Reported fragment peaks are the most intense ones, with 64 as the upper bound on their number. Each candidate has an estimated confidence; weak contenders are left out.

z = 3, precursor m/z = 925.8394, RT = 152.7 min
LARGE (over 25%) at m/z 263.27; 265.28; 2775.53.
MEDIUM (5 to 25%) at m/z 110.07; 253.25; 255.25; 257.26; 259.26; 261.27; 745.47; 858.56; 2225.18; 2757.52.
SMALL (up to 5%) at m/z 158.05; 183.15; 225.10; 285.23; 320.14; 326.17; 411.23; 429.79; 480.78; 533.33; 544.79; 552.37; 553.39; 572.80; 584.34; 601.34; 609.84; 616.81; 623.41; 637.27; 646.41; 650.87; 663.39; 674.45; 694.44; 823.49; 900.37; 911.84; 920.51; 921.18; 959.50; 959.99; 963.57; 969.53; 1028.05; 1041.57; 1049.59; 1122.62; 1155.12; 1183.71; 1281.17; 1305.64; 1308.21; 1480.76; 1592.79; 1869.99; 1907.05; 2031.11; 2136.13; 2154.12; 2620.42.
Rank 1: (+304.21)-DILVLPLDLTDTDSHEAATK(+304.21)
Est. probability: 90%
Modified residues: a TMTpro tag on the N-terminus and a TMTpro tag on K20
Formula: C110[13C]14H205N25[15N]4O41
Matched intensity: 40%
Bond coverage: 10 of 19
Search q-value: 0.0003
Measured neutral mass: 2774.496 Da
Assignments: 2775.53 parent; 858.56 b5; 745.47 b4; 110.07 Imm-H; 2225.18 y18-H2O; 646.41 b3; 623.41 y3; 823.49 y5; 533.33 b2; 694.44 y4; 480.78 y6^2; 552.37 y2; 1592.79 y12; 572.80 y8-H2O^2; 959.50 y15^2; 1183.71 b8

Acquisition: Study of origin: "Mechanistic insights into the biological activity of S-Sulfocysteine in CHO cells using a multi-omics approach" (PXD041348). The sample material stems from Cricetulus griseus. Sample conditions: run type: fraction series; strain: CHO-K1 GS; material: cells; extract: tryptic peptides, high pH reversed-phase fraction; fraction: fraction 3. Protease used: trypsin. What were the spectra measured on? timsTOF Pro.